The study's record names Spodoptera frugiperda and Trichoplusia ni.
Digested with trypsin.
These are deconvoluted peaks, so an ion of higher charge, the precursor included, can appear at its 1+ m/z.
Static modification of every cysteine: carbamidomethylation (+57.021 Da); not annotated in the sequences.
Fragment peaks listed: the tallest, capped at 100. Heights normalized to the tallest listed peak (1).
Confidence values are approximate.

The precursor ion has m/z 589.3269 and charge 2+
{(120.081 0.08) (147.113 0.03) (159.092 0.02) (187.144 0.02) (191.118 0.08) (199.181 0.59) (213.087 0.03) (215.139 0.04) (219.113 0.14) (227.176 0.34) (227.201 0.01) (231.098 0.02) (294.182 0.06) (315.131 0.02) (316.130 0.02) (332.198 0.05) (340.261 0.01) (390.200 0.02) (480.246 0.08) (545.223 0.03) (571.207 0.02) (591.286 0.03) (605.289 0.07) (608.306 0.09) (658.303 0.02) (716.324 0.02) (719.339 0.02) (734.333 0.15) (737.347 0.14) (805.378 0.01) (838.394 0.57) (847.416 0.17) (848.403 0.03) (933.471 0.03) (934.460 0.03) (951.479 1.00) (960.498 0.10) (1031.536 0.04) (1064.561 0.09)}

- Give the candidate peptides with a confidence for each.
  IIITEQGEFK
Match confidence: secure

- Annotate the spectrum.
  [(951.479, "y8"), (199.181, "a2"), (838.394, "y7"), (227.176, "b2"), (737.347, "y6"), (608.306, "y5"), (1064.561, "y9"), (480.246, "y4"), (120.081, "imm. F"), (294.182, "y2"), (215.139, "int. IT"), (1031.536, "b9"), (933.471, "y8-H2O"), (147.113, "y1"), (213.087, "int. TE-H2O"), (934.460, "y8-NH3"), (231.098, "int. TE"), (719.339, "y6-H2O"), (315.131, "int. EQG"), (187.144, "int. IT-CO"), (340.261, "b3")]